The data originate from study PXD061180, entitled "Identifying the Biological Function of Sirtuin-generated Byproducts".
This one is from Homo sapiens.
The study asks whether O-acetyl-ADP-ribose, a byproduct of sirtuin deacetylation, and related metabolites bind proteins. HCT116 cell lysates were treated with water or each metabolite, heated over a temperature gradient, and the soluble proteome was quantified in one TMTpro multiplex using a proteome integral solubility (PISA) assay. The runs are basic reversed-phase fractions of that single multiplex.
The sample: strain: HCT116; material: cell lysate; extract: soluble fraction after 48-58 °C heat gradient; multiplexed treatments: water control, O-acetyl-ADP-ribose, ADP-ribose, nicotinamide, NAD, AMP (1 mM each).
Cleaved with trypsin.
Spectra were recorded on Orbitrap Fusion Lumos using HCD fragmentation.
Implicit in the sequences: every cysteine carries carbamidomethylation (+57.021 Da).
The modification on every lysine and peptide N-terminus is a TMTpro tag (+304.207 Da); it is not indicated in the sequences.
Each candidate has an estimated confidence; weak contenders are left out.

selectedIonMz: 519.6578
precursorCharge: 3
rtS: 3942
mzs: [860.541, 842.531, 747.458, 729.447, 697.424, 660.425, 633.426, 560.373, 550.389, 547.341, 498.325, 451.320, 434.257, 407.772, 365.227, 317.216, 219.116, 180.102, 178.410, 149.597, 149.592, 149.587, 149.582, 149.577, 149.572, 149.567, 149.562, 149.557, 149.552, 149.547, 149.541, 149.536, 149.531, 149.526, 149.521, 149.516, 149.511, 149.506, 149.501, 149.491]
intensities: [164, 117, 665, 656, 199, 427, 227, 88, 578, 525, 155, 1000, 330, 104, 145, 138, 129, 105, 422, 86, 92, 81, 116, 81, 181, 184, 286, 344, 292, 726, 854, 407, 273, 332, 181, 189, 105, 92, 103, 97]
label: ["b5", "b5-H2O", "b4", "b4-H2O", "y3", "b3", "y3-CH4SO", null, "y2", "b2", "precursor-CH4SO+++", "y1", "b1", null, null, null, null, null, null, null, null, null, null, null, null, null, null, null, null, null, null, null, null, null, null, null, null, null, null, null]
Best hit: EILSLM(ox)VK - secure, 99%
Mods: oxidation on M6; Chemical formula: C58[13C]14H127N11[15N]4O19S; Calculated mass: 1555.9504 Da; Intensity explained: 45%; Protein: TNF receptor-associated factor 6 (TRAF6, Q9Y4K3); Taxon: Homo sapiens; Neutral mass: 1555.952 Da